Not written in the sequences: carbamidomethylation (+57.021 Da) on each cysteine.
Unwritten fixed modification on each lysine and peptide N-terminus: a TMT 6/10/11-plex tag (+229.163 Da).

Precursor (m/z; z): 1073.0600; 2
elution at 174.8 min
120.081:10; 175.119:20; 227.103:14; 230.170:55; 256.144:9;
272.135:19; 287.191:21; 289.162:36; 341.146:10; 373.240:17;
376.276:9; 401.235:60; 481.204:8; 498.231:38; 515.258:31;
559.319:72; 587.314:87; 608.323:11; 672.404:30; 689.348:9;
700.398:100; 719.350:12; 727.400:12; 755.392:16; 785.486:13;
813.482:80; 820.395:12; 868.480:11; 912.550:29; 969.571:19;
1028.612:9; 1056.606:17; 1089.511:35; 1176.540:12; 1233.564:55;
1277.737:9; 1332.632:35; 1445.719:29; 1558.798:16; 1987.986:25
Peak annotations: 120.081 immonium F, 175.119 y1, 227.103 int PE, 230.170 whole tag, 272.135 y2-NH3, 287.191 b1, 289.162 y2, 341.146 int PEN, 373.240 a2, 401.235 b2, 498.231 y4-NH3, 515.258 y4, 559.319 a3, 587.314 b3, 672.404 a4, 700.398 b4, 719.350 y6, 785.486 a5, 813.482 b5, 912.550 b6, 969.571 b7, 1028.612 a8, 1056.606 b8, 1089.511 y9, 1176.540 y10, 1233.564 y11, 1332.632 y12, 1445.719 y13, 1558.798 y14
Rank 1: GNWLLVGSPWSGFPENR
Assignment confidence: 0.99
Next best: -
Molecular formula: C97[13C]4H146N25[15N]O26; Explained intensity: 88%; Bond coverage: 12 of 16; Source protein: Integrin alpha-2 (ITGA2, P17301); Position in protein: 60-76; Protein's organism: Homo sapiens; Observed mass: 2144.105 Da

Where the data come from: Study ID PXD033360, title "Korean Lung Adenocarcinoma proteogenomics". The sample was prepared from Homo sapiens. Sample conditions: material: lung tissue; clinical group: never-smoker lung adenocarcinoma without EGFR or ALK alteration; extract: tryptic peptides, high-pH reversed-phase fraction, global proteome; fraction: 24. The proteins underwent trypsin digestion. For these measurements the instrument was Q Exactive and fragmentation was done by HCD.